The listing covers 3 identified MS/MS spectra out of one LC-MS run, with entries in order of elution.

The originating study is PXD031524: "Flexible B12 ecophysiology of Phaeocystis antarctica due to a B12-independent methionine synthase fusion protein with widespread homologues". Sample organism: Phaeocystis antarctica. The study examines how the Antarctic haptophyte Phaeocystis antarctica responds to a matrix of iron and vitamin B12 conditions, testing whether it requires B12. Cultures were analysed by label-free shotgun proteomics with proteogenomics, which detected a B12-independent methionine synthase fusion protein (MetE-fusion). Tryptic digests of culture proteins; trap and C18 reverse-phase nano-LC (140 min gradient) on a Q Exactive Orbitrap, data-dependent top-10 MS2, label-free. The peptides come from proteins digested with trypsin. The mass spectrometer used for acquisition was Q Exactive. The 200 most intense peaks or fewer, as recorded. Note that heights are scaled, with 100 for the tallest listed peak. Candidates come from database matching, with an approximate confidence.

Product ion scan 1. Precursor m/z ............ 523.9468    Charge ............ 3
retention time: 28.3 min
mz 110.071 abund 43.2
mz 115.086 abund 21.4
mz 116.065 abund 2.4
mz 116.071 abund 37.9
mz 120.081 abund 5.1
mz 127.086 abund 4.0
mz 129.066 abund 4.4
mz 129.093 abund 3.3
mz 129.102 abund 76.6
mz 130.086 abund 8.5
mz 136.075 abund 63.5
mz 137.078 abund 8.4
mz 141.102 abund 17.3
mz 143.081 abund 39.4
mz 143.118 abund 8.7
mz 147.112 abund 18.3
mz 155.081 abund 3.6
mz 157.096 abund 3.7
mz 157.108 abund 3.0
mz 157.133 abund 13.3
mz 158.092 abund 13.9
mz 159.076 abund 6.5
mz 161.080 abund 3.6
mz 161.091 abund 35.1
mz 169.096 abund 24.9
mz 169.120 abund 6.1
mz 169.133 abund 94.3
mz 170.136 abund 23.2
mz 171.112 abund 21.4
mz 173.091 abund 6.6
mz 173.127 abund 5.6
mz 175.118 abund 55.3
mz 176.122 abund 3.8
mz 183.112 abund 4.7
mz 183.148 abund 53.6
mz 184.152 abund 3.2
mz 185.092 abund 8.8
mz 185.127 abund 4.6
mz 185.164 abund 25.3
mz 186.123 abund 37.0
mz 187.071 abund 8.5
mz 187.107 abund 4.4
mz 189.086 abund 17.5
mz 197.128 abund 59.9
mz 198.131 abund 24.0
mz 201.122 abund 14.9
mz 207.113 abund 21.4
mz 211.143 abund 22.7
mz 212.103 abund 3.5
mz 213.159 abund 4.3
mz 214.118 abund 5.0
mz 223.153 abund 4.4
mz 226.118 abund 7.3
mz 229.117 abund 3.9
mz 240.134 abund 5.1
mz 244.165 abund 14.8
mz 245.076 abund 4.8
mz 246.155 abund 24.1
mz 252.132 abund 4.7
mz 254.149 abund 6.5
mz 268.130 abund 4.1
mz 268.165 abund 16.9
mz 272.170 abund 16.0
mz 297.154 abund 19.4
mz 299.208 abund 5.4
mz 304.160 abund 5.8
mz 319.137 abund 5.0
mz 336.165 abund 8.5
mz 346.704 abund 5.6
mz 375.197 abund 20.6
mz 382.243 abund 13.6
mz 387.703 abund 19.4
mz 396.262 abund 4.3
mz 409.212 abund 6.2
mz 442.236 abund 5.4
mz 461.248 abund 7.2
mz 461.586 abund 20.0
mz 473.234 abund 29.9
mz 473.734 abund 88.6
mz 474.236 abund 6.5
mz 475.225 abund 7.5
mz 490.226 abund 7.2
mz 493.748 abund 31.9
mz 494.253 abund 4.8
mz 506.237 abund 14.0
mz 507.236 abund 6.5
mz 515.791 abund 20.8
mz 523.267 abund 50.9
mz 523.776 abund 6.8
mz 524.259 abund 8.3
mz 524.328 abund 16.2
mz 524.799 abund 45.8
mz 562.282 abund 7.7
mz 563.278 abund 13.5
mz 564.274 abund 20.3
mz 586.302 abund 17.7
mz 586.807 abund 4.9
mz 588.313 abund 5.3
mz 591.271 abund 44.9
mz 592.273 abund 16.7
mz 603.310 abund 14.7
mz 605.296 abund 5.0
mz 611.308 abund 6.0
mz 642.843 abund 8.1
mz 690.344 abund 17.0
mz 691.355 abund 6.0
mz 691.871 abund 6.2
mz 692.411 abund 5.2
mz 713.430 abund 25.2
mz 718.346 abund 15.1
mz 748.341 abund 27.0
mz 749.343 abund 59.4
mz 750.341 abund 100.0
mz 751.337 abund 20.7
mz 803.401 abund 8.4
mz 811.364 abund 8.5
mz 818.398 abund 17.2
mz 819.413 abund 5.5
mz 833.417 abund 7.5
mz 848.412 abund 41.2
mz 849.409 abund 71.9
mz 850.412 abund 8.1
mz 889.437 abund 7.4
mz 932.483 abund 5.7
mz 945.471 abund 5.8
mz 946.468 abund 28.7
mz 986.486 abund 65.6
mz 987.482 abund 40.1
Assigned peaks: 157.108 (y1-H2O) | 158.092 (y1-NH3) | 161.091 (a2) | 175.118 (y1) | 176.122 (y1 iso1) | 189.086 (b2) | 246.155 (y2) | 268.130 (b3-H2O) | 375.197 (y3) | 461.248 (y14^3) | 490.226 (y4) | 493.748 (y10^2) | 494.253 (y10^2 iso1) | 586.302 (y12^2) | 586.807 (y12^2 iso1) | 591.271 (y5) | 592.273 (y5 iso1) | 642.843 (y13^2) | 690.344 (y6) | 818.398 (y8) | 889.437 (y9) | 986.486 (y10) | 987.482 (y10 iso1)
Possible identities:
#1 STPLGKPAGAVTDEAR (confident)

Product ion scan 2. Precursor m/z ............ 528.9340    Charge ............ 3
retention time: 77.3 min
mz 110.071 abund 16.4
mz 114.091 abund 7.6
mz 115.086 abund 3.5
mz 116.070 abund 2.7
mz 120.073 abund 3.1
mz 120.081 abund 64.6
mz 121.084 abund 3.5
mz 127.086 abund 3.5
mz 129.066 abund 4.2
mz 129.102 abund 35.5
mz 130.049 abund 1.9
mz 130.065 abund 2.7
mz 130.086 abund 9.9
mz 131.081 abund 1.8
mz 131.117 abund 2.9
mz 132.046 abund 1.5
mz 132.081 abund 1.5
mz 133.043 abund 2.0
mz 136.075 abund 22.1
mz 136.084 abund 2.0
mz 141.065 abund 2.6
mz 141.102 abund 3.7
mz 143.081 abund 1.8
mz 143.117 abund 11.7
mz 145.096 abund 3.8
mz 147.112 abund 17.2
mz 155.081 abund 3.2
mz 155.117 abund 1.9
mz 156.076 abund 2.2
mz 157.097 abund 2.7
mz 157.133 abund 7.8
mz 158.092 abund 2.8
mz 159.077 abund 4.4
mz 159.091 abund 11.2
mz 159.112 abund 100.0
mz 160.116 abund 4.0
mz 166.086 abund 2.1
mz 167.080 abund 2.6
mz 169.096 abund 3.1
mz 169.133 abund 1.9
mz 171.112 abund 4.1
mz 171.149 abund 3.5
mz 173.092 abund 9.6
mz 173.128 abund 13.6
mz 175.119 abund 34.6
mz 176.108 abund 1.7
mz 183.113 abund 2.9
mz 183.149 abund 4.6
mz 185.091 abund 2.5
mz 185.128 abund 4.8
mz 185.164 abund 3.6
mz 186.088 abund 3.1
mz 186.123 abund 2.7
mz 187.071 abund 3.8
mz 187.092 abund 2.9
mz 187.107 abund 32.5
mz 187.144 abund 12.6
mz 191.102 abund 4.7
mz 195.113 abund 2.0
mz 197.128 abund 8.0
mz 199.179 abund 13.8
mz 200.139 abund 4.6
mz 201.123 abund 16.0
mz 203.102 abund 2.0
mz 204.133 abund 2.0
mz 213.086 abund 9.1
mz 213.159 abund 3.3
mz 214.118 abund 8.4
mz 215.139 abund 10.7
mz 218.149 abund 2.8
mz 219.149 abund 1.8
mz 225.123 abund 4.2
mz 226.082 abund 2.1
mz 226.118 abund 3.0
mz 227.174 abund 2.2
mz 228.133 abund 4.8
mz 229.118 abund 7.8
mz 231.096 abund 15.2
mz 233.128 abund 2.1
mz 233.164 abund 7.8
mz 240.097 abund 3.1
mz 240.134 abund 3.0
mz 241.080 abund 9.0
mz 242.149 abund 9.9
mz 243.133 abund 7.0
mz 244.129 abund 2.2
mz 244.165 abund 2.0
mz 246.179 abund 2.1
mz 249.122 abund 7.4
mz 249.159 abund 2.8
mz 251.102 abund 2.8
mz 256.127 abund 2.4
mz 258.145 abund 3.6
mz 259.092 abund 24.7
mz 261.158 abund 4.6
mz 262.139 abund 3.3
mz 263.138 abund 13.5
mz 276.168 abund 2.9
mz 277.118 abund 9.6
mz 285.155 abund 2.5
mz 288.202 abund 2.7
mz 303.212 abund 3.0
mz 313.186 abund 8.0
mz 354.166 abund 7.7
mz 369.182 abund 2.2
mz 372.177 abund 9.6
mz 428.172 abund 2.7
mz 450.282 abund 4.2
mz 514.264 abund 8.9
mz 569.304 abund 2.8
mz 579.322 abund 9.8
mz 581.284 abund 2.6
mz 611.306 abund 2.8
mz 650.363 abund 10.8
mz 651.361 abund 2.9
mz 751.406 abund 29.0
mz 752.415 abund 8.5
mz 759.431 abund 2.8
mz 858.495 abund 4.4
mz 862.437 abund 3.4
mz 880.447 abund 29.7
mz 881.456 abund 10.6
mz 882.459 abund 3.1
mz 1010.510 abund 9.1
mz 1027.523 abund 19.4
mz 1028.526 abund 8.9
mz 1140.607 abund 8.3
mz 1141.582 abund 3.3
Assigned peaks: 120.081 (F immonium) | 121.084 (F immonium iso1) | 145.096 (int. TA-CO) | 155.081 (int. TA-H2O) | 158.092 (y1-NH3) | 159.112 (a2) | 160.116 (a2 iso1) | 169.096 (b2-H2O) | 173.092 (int. TA) | 175.119 (y1) | 187.107 (b2) | 201.123 (int. VE-CO) | 203.102 (int. ET-CO) | 213.086 (int. ET-H2O) | 215.139 (int. EL-CO) | 225.123 (int. EL-H2O) | 229.118 (int. VE) | 231.096 (int. ET) | 233.164 (int. LF-CO) | 241.080 (int. EE-H2O) | 243.133 (int. EL) | 249.122 (int. FE-CO) | 259.092 (int. EE) | 261.158 (int. LF) | 276.168 (int. FK) | 277.118 (int. FE) | 303.212 (y2) | 354.166 (int. EEL-H2O) | 372.177 (int. EEL) | 450.282 (y3) | 514.264 (y8^2) | 579.322 (y4) | 650.363 (y5) | 651.361 (y5 iso1) | 751.406 (y6) | 752.415 (y6 iso1) | 862.437 (y7-H2O) | 880.447 (y7) | 881.456 (y7 iso1) | 882.459 (y7 iso2) | 1027.523 (y8) | 1028.526 (y8 iso1) | 1140.607 (y9)
Possible identities:
#1 SVEELFETAEFKR (confident)

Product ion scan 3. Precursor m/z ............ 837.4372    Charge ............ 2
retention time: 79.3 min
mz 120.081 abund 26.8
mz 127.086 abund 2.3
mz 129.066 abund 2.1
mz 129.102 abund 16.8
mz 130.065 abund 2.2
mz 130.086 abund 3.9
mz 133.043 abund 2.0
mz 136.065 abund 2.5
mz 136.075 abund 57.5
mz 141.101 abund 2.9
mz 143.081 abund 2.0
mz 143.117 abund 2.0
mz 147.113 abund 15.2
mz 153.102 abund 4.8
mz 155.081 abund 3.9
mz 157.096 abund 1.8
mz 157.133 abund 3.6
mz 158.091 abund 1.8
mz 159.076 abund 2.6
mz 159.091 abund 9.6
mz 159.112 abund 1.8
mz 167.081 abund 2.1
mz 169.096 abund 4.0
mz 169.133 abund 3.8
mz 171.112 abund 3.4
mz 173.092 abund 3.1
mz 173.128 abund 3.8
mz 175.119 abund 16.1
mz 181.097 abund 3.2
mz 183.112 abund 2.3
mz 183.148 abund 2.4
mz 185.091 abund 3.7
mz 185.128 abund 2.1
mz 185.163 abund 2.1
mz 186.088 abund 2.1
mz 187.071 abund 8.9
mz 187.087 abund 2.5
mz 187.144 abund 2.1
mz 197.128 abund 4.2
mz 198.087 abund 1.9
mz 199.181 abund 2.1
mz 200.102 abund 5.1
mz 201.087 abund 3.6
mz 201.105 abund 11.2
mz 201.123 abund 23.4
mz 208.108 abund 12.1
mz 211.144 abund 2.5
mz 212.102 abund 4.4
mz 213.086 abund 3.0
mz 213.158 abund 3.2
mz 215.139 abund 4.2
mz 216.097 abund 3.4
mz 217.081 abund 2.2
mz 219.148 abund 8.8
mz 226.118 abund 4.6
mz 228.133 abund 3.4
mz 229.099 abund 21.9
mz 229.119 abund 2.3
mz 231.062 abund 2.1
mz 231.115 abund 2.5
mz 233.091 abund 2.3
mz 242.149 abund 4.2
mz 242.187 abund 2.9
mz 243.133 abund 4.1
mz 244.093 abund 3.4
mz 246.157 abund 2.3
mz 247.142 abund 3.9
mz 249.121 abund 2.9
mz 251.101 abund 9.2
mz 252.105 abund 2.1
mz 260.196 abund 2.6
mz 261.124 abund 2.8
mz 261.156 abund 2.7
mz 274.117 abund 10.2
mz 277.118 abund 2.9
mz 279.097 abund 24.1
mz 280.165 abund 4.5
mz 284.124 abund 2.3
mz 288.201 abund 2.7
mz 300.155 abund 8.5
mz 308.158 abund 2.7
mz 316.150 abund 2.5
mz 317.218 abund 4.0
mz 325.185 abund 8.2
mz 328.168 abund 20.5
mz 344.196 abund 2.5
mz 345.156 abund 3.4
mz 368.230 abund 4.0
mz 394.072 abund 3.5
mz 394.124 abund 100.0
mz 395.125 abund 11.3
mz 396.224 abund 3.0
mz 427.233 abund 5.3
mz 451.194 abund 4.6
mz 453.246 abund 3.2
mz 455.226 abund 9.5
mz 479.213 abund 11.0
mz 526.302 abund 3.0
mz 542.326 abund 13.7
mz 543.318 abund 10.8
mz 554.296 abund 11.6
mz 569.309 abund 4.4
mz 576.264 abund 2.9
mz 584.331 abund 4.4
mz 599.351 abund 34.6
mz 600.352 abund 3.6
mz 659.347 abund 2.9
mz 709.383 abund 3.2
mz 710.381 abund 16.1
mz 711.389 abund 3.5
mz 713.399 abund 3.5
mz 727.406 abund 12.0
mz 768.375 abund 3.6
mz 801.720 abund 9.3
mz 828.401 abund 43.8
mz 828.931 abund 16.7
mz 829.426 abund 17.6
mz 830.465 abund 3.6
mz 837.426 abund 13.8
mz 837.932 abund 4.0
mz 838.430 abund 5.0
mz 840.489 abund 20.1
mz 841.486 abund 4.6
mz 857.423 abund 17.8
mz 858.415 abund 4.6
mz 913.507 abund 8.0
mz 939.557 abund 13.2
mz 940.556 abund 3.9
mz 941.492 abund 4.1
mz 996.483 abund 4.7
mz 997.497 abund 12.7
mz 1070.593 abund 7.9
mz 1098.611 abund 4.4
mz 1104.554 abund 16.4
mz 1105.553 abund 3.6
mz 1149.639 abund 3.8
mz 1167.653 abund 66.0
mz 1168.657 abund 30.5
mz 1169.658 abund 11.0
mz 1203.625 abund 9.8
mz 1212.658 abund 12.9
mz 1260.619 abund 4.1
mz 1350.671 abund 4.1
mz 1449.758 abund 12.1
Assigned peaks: 127.086 (int. GP-CO) | 129.066 (int. GA) | 129.102 (y1-H2O) | 130.086 (y1-NH3) | 136.075 (Y immonium) | 143.117 (int. GL-CO) | 147.113 (y1) | 155.081 (int. GP) | 158.091 (int. QG-CO) | 171.112 (int. GL) | 183.148 (int. IP-CO) | 185.163 (int. VL-CO) | 186.088 (int. QG) | 201.105 (int. PM-CO) | 201.123 (int. DI-CO) | 211.144 (int. IP) | 212.102 (int. GPG) | 213.158 (int. VL) | 229.099 (int. PM) | 229.119 (int. DI) | 231.062 (int. DD) | 231.115 (int. MV) | 242.149 (int. LQ) | 242.187 (y2-H2O) | 251.101 (a2) | 252.105 (a2 iso1) | 260.196 (y2) | 279.097 (b2) | 317.218 (y3) | 328.168 (int. PMV) | 394.124 (b3) | 395.125 (b3 iso1) | 396.224 (int. LQGP) | 542.326 (y6) | 569.309 (int. PMVLQ) | 584.331 (y12^2) | 599.351 (y7) | 600.352 (y7 iso1) | 710.381 (y8-NH3) | 711.389 (y8-NH3 iso1) | 727.406 (y8) | 837.426 (precursor^2) | 837.932 (precursor^2 iso1) | 838.430 (precursor^2 iso2) | 840.489 (y9) | 841.486 (y9 iso1) | 939.557 (y10) | 940.556 (y10 iso1) | 1070.593 (y11) | 1167.653 (y12) | 1168.657 (y12 iso1) | 1169.658 (y12 iso2)
Possible identities:
#1 YDDIPMVLQGPGAGLK (fairly confident)
Likely also present: QPVFVYIPPC[Carbamidomethyl]GELR (2+), giving 175.119 (y1) | 226.118 (b2) | 288.201 (y2) | 325.185 (b3) | 828.401 (y7) | 1104.554 (y9) | 1449.758 (y12)